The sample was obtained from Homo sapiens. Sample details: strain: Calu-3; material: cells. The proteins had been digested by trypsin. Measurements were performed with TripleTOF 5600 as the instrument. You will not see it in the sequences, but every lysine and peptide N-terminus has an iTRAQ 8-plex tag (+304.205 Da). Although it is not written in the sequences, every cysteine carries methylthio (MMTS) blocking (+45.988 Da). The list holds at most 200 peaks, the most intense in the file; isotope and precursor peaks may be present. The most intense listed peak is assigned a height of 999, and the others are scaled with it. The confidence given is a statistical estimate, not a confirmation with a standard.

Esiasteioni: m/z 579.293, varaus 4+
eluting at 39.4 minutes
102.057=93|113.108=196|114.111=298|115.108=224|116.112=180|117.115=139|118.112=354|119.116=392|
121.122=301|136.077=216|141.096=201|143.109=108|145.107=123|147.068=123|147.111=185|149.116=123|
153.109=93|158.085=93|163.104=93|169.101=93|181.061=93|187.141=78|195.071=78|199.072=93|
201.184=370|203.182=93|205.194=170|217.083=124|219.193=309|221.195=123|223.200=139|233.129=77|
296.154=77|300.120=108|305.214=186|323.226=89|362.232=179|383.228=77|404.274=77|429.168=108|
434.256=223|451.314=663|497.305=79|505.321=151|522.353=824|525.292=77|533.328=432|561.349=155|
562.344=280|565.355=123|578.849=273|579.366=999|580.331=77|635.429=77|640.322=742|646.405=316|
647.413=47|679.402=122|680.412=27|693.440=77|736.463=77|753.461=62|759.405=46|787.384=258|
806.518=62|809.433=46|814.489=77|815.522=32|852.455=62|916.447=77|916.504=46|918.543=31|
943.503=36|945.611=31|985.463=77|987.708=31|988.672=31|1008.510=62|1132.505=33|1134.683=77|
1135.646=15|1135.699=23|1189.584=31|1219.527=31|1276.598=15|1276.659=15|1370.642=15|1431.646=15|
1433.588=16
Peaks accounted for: y1 (451.314) | y2 (522.353) | y3 (635.429) | b1 (362.232) | b2 (525.292) | b3 (640.322) | b4 (787.384) | b5 (916.447) | b7 (1132.505) | y2-NH3 (505.321) | b6-H2O (985.463) | a2 (497.305) | imm Y (136.077) | tag reporter (113.108) | tag reporter (114.111) | tag reporter (115.108) | tag reporter (116.112) | tag reporter (117.115) | tag reporter (118.112) | tag reporter (119.116) | tag reporter (121.122)
Possible identities:
  GYDFESETDTETIAK, 0.99
Bond coverage: 9 of 14; From protein: Glutamine--fructose-6-phosphate aminotransferase [isomerizing] 1 (GFPT1, Q06210); Location: 140-154; Organism: Homo sapiens; Order not shown by the fragments: S6-E7, T8-T12